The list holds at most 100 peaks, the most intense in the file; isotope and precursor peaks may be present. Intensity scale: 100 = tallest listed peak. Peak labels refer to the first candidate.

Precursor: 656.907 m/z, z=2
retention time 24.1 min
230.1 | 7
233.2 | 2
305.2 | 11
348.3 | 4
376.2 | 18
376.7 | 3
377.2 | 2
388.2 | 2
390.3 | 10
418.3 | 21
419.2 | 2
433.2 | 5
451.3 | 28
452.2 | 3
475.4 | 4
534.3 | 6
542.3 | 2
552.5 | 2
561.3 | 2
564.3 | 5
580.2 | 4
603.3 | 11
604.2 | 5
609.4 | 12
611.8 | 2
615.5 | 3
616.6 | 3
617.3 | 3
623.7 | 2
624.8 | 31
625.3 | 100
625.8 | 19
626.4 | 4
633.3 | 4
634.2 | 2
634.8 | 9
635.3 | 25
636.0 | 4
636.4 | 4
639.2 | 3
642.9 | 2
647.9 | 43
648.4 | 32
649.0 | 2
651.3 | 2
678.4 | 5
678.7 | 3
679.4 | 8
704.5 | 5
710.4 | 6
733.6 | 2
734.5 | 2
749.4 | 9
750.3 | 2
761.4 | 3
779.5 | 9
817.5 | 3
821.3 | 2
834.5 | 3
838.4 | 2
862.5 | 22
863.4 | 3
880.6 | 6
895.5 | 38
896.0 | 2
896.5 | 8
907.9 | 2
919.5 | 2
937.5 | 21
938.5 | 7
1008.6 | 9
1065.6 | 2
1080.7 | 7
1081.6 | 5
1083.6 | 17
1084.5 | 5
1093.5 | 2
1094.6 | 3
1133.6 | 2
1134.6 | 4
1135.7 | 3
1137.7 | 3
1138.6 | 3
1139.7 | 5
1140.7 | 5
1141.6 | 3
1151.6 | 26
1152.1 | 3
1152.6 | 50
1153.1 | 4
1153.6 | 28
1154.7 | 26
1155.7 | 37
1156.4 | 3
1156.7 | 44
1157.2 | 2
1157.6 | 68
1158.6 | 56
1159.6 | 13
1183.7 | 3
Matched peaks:
  647.9 p-H2O++
  895.5 y6
  451.3 y1
  862.5 b6
  418.3 b1
  609.4 y3
  603.3 b3
  390.3 a1
  710.4 y4
  534.3 y2-H2O
  704.5 b4
  604.2 b3 iso1
  475.4 b2
  834.5 a6
  863.4 b6 iso1
  452.2 y1 iso1
  761.4 b5
  838.4 y5
  419.2 b1 iso1
Likeliest peptide: [TMTpro]-IGQTGTK[TMTpro] (confident, 99%)
Mods: a TMTpro tag on the N-terminus and a TMTpro tag on K7
Matched intensity: 21%
Bond coverage: 6 of 6
Taxon: Homo sapiens
Residues whose order the peaks leave open: none

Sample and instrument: The sample analysed here came from Homo sapiens. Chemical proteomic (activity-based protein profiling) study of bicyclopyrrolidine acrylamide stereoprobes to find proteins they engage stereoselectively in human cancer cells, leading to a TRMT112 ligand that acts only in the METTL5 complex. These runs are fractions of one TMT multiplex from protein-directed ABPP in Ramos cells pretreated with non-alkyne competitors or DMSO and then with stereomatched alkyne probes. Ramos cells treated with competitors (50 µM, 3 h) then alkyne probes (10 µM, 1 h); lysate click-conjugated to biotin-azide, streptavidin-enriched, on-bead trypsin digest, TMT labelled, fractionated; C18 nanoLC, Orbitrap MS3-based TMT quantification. Sample details: strain: Ramos; material: cells; extract: streptavidin enrichment of probe-labelled proteins (protein-directed ABPP); method: TMT multiplex, MS3, Orbitrap; multiplexed conditions: DMSO or competitors FWG-1A, FWG-1B, FWG-2A, FWG-2B (50 µM, 3 h) followed by alkyne probes FWG-3A, FWG-3B, FWG-4A, FWG-4B (10 µM, 1 h); fraction: 08. The proteins underwent trypsin digestion. Fragmentation used: CID. Fragment m/z values are accurate only to about 0.5.